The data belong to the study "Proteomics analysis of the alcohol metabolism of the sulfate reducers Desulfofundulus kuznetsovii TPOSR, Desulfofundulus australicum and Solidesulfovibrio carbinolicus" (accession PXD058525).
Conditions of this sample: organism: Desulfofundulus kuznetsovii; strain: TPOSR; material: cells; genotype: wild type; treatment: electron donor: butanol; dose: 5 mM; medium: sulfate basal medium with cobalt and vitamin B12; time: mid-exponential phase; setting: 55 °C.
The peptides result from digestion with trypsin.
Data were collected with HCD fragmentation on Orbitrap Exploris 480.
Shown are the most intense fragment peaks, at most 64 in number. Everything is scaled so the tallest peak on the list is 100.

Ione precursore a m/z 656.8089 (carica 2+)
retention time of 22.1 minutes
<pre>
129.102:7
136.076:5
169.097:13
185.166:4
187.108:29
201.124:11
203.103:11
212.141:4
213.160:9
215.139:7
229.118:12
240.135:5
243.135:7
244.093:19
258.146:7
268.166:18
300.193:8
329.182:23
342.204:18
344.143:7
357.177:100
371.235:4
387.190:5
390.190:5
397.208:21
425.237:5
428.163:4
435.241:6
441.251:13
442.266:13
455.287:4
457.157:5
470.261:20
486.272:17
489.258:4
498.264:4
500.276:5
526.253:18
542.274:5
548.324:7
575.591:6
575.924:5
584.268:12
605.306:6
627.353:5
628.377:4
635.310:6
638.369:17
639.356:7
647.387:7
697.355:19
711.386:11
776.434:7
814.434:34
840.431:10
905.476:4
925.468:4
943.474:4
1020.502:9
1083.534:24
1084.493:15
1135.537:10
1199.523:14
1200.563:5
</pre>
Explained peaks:
mz,ion
435.24,y3
548.32,y4
711.39,y5
840.43,y6
1084.49,y8
1199.52,y9
229.12,b2
344.14,b3
647.39,y5-CH4SO
776.43,y6-CH4SO
905.48,y7-CH4SO
1020.50,y8-CH4SO
201.12,a2
136.08,Y immonium
First choice: IDDEEYLIM(ox)R
Chance of being right: 90%
Chemical formula: C56H89N13O21S | Intensity explained: 17% | Bonds covered: 7 of 9 | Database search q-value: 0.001 | Measured neutral mass: 1311.603 Da